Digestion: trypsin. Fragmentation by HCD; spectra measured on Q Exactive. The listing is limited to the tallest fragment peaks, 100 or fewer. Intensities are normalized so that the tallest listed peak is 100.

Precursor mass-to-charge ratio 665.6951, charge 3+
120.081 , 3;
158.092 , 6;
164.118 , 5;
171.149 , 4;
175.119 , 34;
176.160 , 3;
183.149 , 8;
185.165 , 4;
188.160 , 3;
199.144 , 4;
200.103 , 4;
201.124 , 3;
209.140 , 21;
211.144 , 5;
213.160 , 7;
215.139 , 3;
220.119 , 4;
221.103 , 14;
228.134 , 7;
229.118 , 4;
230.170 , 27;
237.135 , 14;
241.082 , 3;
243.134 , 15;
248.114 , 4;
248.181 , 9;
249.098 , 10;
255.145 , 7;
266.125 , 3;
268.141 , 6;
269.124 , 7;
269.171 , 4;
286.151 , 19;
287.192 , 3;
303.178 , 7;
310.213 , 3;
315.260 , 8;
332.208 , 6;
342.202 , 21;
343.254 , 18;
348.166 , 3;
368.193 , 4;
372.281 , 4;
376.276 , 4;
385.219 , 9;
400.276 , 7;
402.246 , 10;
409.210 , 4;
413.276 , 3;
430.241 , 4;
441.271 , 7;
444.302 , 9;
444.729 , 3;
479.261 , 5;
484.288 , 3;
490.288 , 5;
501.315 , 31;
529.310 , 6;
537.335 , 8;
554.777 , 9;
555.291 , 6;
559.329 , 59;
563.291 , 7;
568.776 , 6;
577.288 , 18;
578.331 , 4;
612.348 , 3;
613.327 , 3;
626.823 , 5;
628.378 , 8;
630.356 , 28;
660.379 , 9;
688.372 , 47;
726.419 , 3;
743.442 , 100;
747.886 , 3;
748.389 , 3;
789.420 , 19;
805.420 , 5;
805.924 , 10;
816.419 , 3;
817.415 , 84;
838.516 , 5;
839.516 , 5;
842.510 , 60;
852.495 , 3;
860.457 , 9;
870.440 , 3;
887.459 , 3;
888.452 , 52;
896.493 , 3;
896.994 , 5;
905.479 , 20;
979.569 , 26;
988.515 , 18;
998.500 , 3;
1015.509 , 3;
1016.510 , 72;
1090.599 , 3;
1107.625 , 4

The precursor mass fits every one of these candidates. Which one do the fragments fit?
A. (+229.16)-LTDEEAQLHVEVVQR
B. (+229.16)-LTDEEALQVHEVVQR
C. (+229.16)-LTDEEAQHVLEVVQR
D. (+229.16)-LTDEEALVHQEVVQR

Answer: C

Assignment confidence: almost certain
Ions assigned: 743.44 = y6, 817.42 = b5, 1016.51 = b7, 842.51 = y7, 559.33 = b3, 888.45 = b6, 688.37 = b4, 175.12 = y1, 501.32 = y4, 630.36 = y5, 230.17 = intact tag, 979.57 = y8, 342.20 = int VLE, 209.14 = int HV-CO, 789.42 = a5, 286.15 = y2-NH3, 988.52 = a7, 577.29 = b8++, 343.25 = b1, 243.13 = int LE, 237.14 = int HV, 402.25 = y3, 860.46 = a6, 444.30 = b2, 385.22 = y3-NH3, 660.38 = a4, 315.26 = a1, 441.27 = int VLEV, 228.13 = int VQ, 213.16 = int VL, 303.18 = y2, 158.09 = y1-NH3, 568.78 = b8-NH3++, 479.26 = int HVLE, 626.82 = b9++, 490.29 = y8++, 229.12 = int EV, 185.17 = int VL-CO, 200.10 = int AQ, 1107.63 = y9, 171.15 = int VV-CO, 199.14 = int VV, 748.39 = b11++ iso1, 998.50 = b7-H2O, 747.89 = b11++, 1090.60 = y9-NH3, 726.42 = y6-NH3, 201.12 = int EV-CO, 215.14 = int LE-CO, 612.35 = y5-H2O, 613.33 = y5-NH3, 266.13 = int QH, 870.44 = b6-H2O, 484.29 = y4-NH3